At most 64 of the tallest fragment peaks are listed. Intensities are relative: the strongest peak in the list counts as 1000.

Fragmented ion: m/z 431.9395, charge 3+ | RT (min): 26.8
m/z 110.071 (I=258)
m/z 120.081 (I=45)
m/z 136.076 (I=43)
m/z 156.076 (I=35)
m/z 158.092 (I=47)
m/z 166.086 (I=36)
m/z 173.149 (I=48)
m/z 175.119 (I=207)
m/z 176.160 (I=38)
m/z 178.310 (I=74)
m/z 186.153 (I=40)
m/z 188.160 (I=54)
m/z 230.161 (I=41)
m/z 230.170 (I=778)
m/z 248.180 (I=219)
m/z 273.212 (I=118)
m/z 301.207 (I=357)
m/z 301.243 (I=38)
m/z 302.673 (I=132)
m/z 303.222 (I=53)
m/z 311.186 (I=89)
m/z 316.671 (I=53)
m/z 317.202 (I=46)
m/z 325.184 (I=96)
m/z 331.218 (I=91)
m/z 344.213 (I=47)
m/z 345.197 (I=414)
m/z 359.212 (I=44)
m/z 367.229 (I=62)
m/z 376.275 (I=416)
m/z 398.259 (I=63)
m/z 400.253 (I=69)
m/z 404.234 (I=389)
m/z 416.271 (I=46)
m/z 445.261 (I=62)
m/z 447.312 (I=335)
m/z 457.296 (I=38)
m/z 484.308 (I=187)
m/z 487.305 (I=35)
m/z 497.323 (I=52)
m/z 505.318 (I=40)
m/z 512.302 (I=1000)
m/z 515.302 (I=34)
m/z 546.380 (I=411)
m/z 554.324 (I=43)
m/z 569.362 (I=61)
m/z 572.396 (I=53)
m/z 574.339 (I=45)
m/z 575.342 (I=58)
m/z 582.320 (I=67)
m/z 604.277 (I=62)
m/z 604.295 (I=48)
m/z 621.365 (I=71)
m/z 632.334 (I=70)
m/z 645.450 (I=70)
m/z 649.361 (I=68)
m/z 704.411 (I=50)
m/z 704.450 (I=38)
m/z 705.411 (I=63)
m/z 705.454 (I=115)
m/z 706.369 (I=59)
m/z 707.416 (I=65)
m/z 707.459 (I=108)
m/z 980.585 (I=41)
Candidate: (+229.16)-APNHVVAK(+229.16)
Posterior probability: 0.99
Elemental formula: C53[13C]8H102N14[15N]2O14; Monoisotopic mass: 1292.7971 Da; Precursor error: -0.3 ppm; Matched intensity: 54%; Backbone bonds with an ion: 7 of 7; Source protein: Large ribosomal subunit protein eL20 (Rpl18a, P62717); Species: Mus musculus; Observed mass: 1292.797 Da
Annotation:
110.071,H immonium
230.170,intact tag
273.212,a1
301.207,b1
316.671,b4-NH3 2+
325.184,b4 2+
376.275,y1
398.259,b2
447.312,y2
484.308,a3
512.302,b3
546.380,y3
621.365,a4
632.334,b4-NH3
645.450,y4
649.361,b4

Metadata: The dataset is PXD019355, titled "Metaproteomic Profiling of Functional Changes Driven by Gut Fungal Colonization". Sample: Mus musculus. The sample: material: jejunal tissue. Cleaved with trypsin. The fragmentation method was HCD, and the measurements were made on Orbitrap Fusion Lumos.